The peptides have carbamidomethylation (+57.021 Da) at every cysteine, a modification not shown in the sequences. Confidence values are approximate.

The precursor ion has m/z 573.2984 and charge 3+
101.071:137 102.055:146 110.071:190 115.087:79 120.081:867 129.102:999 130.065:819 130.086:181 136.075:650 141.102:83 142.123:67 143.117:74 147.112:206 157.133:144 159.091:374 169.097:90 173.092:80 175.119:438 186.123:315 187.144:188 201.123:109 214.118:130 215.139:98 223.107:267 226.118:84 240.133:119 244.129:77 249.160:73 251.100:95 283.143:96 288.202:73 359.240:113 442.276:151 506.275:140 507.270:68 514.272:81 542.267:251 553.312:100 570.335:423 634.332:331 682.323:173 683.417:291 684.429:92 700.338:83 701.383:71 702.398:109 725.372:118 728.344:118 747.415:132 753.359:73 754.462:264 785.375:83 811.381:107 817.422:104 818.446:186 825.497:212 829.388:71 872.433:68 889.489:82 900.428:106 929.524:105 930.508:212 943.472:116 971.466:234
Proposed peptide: QRQEWTAAIQM[Oxidation]AIR
Probability: 0.99
Modifications: oxidation on M11 | Molecular formula: C73H120N24O22S | Monoisotopic mass: 1716.8730 Da | Intensity explained: 35% | Backbone bonds with an ion: 10 of 13 | Protein match: Differentially expressed in FDCP 6 homolog (DEF6, Q9H4E7) | Protein's organism: Homo sapiens | Order not shown by the fragments: Q1-E4
Peaks accounted for: 175.12 -> y1, 570.34 -> y5-64, 159.09 -> imm W, 634.33 -> y5, 683.42 -> y6-64, 542.27 -> b4, 971.47 -> b8, 818.45 -> y7, 442.28 -> y4-64, 102.06 -> imm E, 506.28 -> y4, 101.07 -> a1, 747.42 -> y6, 728.34 -> b5, 943.47 -> a8, 359.24 -> y3, 811.38 -> b6-18, 900.43 -> b7, 226.12 -> internal-TAA-18, 889.49 -> y8, 514.27 -> a4, 244.13 -> internal-TAA, 288.20 -> y2, 829.39 -> b6, 872.43 -> a7

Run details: Sample from Homo sapiens. Experimental condition: material: peripheral blood mononuclear cells; treatment: untreated control; extract: nuclear proteins; method: Q Exactive LC-MS/MS. Protease: trypsin. Precursors were fragmented using HCD.